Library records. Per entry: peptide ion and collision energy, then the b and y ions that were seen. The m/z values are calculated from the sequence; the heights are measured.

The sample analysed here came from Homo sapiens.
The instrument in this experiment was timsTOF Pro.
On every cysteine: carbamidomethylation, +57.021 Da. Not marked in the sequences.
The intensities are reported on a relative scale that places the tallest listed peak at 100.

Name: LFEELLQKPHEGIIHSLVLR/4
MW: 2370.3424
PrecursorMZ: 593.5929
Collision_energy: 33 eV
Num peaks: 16
288.2030 34 y2
387.2714 68 y3
500.3555 47 y4
504.3217 96 y9++
519.2449 11 b4
587.3875 100 y5
637.3724 48 y11++
685.8988 67 y12++
711.3748 55 b12++
724.4464 55 y6
749.9463 56 y13++
813.9756 78 y14++
837.5305 44 y7
873.4716 42 b7
1007.6360 41 y9
1136.6786 10 y10

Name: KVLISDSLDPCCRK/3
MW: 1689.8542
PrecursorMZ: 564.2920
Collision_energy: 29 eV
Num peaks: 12
303.2139 28 y2
341.2547 31 b3
360.6676 100 y5++
454.3388 78 b4
463.2446 39 y3
619.2686 90 y10++
623.2752 75 y4
675.8107 100 y11++
720.3280 76 y5
743.4298 38 b7
835.3549 15 y6
971.5408 33 b9

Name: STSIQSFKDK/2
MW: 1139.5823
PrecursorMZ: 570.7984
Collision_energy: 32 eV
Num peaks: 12
262.1397 34 y2
276.1190 18 b3
389.2031 25 b4
390.2347 21 y3
517.2617 21 b5
537.3031 48 y4
604.2937 10 b6
624.3351 34 y5
752.3937 100 y6
865.4778 11 y7
952.5098 53 y8
1053.5575 14 y9

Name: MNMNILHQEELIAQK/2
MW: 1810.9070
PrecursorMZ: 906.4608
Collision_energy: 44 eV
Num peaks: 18
275.1714 77 y2
346.2085 67 y3
377.1312 51 b3
459.2926 64 y4
491.1741 63 b4
572.3766 24 y5
604.2582 57 b5
701.4192 45 y6
717.3422 13 b6
830.4618 58 y7
854.4011 16 b7
958.5204 12 y8
1095.5793 100 y9
1208.6633 12 y10
1353.6290 24 b11
1435.7904 31 y12
1466.7130 66 b12
1537.7501 57 b13

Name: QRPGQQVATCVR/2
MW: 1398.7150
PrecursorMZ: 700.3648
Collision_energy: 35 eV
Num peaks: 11
285.1670 100 b2
535.2657 19 y4
606.3028 43 y5
695.3583 27 b6
705.3712 18 y6
794.4268 7 b7
833.4298 29 y7
966.5115 26 b9
1115.5626 53 y10
1126.5422 45 b10
1225.6106 14 b11